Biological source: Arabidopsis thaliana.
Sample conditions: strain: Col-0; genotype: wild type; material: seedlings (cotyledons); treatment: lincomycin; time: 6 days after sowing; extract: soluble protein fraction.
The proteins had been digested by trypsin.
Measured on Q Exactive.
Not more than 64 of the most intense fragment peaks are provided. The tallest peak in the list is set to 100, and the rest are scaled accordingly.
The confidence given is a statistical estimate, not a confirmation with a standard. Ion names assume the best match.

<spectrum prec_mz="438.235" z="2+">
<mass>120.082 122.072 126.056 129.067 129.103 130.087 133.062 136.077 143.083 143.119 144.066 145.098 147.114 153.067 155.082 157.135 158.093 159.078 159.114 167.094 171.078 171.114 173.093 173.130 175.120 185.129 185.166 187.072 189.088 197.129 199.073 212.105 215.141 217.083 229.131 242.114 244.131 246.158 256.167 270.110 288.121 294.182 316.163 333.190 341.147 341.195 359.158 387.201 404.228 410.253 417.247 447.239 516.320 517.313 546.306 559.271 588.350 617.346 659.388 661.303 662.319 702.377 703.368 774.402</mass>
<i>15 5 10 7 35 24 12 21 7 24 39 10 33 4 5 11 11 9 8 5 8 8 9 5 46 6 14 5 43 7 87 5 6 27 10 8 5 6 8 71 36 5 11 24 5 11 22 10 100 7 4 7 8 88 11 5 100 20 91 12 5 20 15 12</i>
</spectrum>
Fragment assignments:
- y1, 175.120
- y2, 246.158
- y3, 333.190
- y4, 404.228
- y5, 517.313
- y6, 588.350
- y7, 659.388
- b2, 217.083
- b3, 288.121
- b4, 359.158
- y1-NH3, 158.093
- y2-NH3, 229.131
- y3-NH3, 316.163
- y4-NH3, 387.201
- b2-H2O, 199.073
- b3-H2O, 270.110
- b4-H2O, 341.147
- a2, 189.088
- internal-AA, 143.083
- internal-TA-CO, 145.098
- internal-TA-H2O, 155.082
- internal-AI-CO, 157.135
- internal-AS, 159.078
- internal-TA, 173.093
- internal-AI, 185.129
- internal-TAA, 244.131
- internal-AAI, 256.167
Call: DTAAIASAR 0.99
Mods: none | Molecular formula: C35H62N12O14 | Explained intensity: 66% | Bonds covered: 7 of 8 | Measured neutral mass: 874.455 Da | Residues the ladder does not order: D1-T2